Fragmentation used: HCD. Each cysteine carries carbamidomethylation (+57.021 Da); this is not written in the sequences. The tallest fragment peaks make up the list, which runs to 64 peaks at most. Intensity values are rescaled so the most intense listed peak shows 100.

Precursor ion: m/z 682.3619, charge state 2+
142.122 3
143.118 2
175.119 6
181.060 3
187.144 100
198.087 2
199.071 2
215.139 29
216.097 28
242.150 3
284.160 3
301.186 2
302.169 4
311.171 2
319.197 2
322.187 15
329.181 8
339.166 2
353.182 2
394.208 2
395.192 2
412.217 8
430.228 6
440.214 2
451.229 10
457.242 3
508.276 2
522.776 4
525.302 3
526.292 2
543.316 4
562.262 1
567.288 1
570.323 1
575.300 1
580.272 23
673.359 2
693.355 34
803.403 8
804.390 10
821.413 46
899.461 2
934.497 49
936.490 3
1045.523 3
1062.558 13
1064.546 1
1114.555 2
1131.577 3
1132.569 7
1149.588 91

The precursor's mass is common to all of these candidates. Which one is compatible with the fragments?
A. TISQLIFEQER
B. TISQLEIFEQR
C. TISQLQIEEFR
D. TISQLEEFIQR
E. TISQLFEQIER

C.

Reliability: confident, 99%
Labelled peaks:
ion	m/z
a2	187.144
y9	1149.588
y7	934.497
y6	821.413
y5	693.355
b2	215.139
int SQ	216.097
y4	580.272
y2	322.187
y8	1062.558
y3	451.229
y6-NH3	804.390
int ISQ	329.181
b4-H2O	412.217
y6-H2O	803.403
y9-NH3	1132.569
b4	430.228
y1	175.119
b5	543.316
y8-H2O++	522.776
b3	302.169
b3-H2O	284.160
int QL	242.150
b5-H2O	525.302
int SQLQ	457.242
y8-NH3	1045.523
y9-H2O	1131.577
precursor-H2O++	673.359
int SQ-H2O	198.087
int ISQ-H2O	311.171
y4-H2O	562.262
y9++	575.300